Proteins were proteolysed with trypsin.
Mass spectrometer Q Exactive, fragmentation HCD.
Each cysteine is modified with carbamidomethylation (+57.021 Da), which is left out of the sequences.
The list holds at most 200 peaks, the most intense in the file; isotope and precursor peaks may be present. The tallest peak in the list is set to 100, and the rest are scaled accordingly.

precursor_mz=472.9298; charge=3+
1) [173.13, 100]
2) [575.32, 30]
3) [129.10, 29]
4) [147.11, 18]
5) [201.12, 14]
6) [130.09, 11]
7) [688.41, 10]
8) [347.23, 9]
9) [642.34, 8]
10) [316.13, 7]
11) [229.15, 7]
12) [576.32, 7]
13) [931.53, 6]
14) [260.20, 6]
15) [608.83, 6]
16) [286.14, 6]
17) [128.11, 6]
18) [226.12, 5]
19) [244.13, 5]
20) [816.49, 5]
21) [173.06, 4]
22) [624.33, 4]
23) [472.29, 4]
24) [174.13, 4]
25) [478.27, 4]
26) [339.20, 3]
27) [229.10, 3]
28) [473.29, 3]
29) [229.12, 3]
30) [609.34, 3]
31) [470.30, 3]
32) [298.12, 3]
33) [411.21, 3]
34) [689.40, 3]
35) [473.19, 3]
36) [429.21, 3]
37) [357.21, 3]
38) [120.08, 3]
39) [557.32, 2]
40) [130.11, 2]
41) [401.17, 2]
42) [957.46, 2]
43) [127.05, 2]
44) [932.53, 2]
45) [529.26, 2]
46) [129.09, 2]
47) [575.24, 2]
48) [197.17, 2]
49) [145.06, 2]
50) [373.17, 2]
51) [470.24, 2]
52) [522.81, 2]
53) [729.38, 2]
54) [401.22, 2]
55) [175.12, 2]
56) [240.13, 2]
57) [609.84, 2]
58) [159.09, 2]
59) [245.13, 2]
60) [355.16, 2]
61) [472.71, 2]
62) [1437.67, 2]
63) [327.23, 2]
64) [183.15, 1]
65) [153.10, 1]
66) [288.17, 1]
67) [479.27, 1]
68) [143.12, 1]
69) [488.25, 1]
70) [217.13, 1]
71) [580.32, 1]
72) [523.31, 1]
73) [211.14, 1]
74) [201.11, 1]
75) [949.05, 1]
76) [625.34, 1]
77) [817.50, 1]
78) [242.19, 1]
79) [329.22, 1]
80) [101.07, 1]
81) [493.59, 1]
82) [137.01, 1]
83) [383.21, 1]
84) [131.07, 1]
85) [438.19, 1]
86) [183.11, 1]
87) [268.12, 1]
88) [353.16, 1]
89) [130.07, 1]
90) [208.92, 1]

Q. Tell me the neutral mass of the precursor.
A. The neutral mass is 1415.768 Da, from (m/z − 1.00728) × 3.

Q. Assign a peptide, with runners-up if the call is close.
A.
1. SLGDLDKLPMSLK [99%]

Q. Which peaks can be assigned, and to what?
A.
129.10: y1-H2O
130.09: y1-NH3
130.11: y1-H2O 13C
145.06: GD-CO internal
147.11: y1
173.06: GD internal
173.13: a2
174.13: a2 13C
183.11: b2-H2O
183.15: LP-CO internal
201.11: PM-CO internal
201.12: b2
211.14: LP internal
229.10: PM internal
229.12: DL internal
240.13: b3-H2O
242.19: y2-H2O
244.13: DK internal
260.20: y2
286.14: LGD internal
288.17: y5 2+
298.12: PMS-H2O internal
316.13: PMS internal
329.22: y3-H2O
347.23: y3
355.16: b4-H2O
357.21: LDK internal
373.17: b4
401.17: GDLD internal
470.30: LDKL internal
478.27: y4
479.27: y4 13C
522.81: y9 2+
523.31: y9 2+ 13C
557.32: y5-H2O
575.32: y5
576.32: y5 13C
580.32: y10 2+
608.83: y11 2+
609.34: y11 2+ 13C
609.84: y11 2+ 13C2
688.41: y6
729.38: b7
816.49: y7
817.50: y7 13C
931.53: y8
932.53: y8 13C

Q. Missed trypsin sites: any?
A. Cleavage did not occur after K7; the total is 1.